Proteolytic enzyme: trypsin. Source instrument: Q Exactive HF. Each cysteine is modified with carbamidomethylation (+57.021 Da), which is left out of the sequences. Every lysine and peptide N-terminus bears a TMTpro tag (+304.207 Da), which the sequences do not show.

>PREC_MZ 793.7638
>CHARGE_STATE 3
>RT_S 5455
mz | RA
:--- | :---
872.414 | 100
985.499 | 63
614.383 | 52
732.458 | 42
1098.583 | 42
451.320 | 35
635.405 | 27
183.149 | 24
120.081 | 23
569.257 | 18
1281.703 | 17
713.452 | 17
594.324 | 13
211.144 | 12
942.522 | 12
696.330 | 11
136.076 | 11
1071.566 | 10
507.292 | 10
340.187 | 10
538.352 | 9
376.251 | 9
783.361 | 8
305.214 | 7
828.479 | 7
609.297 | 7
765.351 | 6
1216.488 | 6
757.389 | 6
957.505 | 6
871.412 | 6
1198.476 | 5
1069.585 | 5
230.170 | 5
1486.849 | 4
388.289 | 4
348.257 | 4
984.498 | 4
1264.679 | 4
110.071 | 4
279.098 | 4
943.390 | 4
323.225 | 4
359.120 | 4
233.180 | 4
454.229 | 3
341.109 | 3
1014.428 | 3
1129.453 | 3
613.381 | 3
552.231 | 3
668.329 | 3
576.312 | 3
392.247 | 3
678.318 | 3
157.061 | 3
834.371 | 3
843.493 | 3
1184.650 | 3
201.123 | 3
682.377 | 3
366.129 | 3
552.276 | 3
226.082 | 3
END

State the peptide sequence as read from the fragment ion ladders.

A precursor at m/z 793.7638 with charge 3+ means a neutral mass of 2378.270 Da.

For the y series, read from the C-terminus and start from water plus a proton (19.018):
y1 451.320: +432.302 = K(+304.21)
y2 614.383: +163.063 = Y
y3 713.452: +99.069 = V
y4 828.479: +115.027 = D
y5 942.522: +114.043 = N
y6 1071.566: +129.044 = E
y7 1184.650: +113.084 = L/I
y8 1281.703: +97.053 = P
The whole peptide (MH+) lies 1097.57 above the last y ion, matching an unread stretch

Stepping through the b ions from the N-terminus, beginning from a proton (1.007):
b1 376.251: +375.244 = A with the terminal +304.21
b2 507.292: +131.041 = M
b3 594.324: +87.032 = S
b4 757.389: +163.065 = Y
b5 872.414: +115.025 = D
b6 985.499: +113.085 = L/I
b7 1098.583: +113.084 = L/I

Peptide match AMSYDLLPIENDVYK; calc. mass 2378.269 Da. The mass differences alone cannot distinguish L from I.

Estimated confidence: confident
Fragment matches:
136.08: immonium Y
183.15: internal LP-CO
211.14: internal LP
279.10: internal YD
305.21: cleaved tag
340.19: internal PIE
341.11: internal END-H2O
348.26: a(1)
359.12: internal END
366.13: internal SYD
376.25: b(1)
451.32: y(1)
454.23: internal PIEN
507.29: b(2)
569.26: internal PIEND
576.31: b(3)-H2O
594.32: b(3)
614.38: y(2)
668.33: internal PIENDV
713.45: y(3)
757.39: b(4)
828.48: y(4)
872.41: b(5)
942.52: y(5)
957.51: a(6)
985.50: b(6)
1071.57: y(6)
1098.58: b(7)
1184.65: y(7)
1264.68: y(8)-NH3
1281.70: y(8)